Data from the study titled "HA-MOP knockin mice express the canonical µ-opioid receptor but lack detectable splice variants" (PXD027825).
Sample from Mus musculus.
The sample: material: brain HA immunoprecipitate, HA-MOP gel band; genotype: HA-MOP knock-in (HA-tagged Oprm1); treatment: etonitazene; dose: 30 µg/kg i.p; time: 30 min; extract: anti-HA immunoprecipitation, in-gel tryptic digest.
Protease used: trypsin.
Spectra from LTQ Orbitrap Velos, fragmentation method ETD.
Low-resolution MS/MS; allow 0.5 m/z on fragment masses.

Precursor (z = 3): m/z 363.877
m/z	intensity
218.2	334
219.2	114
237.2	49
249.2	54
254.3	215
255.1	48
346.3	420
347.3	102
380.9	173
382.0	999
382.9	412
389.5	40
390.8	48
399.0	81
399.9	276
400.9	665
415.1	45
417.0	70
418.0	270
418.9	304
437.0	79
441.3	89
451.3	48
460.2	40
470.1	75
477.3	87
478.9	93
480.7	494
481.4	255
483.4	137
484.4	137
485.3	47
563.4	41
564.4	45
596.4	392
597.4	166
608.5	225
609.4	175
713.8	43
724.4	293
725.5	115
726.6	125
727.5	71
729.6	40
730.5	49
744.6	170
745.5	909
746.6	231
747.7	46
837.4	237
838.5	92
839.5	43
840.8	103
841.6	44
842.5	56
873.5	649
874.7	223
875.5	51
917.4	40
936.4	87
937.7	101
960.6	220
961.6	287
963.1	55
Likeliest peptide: HVLQIHQSK
Match probability: 99%
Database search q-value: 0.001; From protein: Sodium-dependent serotonin transporter (Slc6a4, Q60857); Protein positions: 235-243; Organism: Mus musculus; Neutral mass: 1088.609 Da
Peak labels: c6 745.5, c7 873.5, c8 2+ 480.7, z3 346.3, z5 596.4, z2 218.2, z6 724.4, z7 837.4, c5 608.5, c8 960.6, c2 254.3, z4 483.4